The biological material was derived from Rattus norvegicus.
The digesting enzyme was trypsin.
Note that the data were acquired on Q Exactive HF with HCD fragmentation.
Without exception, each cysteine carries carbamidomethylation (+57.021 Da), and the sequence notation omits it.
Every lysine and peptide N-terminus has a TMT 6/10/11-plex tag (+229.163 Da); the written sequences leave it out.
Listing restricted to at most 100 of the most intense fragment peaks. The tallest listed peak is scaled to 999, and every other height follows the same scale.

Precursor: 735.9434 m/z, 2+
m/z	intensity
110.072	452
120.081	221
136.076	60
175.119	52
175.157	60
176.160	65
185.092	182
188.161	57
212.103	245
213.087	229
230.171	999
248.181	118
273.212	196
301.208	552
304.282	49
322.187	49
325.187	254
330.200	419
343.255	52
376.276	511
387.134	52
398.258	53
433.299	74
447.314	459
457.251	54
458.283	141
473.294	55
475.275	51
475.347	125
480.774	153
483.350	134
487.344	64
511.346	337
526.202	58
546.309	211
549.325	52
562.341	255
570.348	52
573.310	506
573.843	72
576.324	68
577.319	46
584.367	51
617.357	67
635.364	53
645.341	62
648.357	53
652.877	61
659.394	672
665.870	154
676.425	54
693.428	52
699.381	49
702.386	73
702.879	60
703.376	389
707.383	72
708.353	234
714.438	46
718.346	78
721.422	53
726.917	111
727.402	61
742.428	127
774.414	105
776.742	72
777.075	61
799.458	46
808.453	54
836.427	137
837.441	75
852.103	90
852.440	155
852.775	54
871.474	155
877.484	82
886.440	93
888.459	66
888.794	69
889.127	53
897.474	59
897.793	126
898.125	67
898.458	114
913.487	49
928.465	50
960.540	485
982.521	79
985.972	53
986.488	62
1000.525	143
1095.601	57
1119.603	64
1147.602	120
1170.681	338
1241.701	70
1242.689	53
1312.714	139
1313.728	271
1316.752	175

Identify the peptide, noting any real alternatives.
APIPCEVVK
Match confidence: firm
Close rivals: n/a

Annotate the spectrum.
{"230.17": "cleaved tag", "273.21": "a_1+", "301.21": "b_1+", "376.28": "y_1+", "387.13": "int. PCE", "398.26": "b_2+", "475.35": "y_2+", "480.77": "y_6++", "483.35": "a_3+", "511.35": "b_3+", "897.47": "b_6+", "960.54": "y_6+", "1095.60": "b_8+", "1170.68": "y_8+"}
Further peaks fit a co-eluting peptide: IDDPTDSKPEDWDKPEHIPDPDAK, 5+, precursor 736.19. Ions: y_2+ 447.31, b_2+ 458.28, y_3+ 562.34, b_3+ 573.31, y_4+ 659.39, y_6+ 871.47, b_6+ 886.44